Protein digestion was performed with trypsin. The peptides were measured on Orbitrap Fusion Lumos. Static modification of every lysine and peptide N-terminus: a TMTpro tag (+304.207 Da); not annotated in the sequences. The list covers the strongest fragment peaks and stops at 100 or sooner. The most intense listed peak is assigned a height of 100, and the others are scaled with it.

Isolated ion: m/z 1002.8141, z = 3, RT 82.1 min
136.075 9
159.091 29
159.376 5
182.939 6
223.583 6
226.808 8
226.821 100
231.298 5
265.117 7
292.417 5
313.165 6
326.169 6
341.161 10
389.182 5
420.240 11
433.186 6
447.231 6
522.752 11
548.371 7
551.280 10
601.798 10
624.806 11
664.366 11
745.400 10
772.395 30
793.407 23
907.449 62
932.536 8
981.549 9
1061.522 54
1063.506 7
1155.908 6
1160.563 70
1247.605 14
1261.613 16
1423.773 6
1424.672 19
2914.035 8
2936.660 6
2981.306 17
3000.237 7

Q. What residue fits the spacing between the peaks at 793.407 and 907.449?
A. Observed difference: 114.042. Matching residue: asparagine (N). Residue mass: 114.043.

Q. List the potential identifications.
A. N[Deamidated]MLENPGWYTAYTPYQPEVSQGR (99%)

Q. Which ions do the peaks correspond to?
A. y10+ = 1160.56; b5+ = 907.45; b7+ = 1061.52; y7+ = 772.40; immonium W = 159.09; b4+ = 793.41; y12+ = 1424.67; y11+ = 1261.61; b8+ = 1247.61; b3+ = 664.37; b1+ = 420.24; internal-PGW = 341.16; b2+ = 551.28; immonium Y = 136.08; internal-YT = 265.12; y9+ = 1063.51; internal-PEV = 326.17; y4+ = 447.23; internal-PYQ = 389.18